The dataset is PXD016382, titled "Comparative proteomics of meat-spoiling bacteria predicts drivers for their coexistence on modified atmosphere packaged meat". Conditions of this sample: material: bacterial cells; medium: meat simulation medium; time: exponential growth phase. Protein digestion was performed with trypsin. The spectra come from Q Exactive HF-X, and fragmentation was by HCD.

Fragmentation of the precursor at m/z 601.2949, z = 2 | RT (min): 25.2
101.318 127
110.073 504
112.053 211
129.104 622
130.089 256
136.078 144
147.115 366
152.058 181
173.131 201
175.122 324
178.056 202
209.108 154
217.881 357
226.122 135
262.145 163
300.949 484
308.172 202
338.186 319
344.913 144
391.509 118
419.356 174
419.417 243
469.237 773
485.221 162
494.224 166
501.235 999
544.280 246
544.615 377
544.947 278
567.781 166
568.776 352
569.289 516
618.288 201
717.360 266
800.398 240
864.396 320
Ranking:
* TVHM[Oxidation]VDVNDR (99%)
Modifications: oxidation on M4
Calculated mass: 1200.5557 Da
Error: +16.2 ppm
Matched intensity: 38%
Backbone bonds with an ion: 5 of 9
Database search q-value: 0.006
Precursor neutral mass: 1200.575 Da
Peak labels: 110.073 (H immonium) | 173.131 (a2) | 175.122 (y1) | 338.186 (b3) | 485.221 (b4) | 501.235 (y8^2+) | 569.289 (precursor-CH4SO^2+) | 618.288 (y5) | 717.360 (y6) | 800.398 (y7-CH4SO) | 864.396 (y7)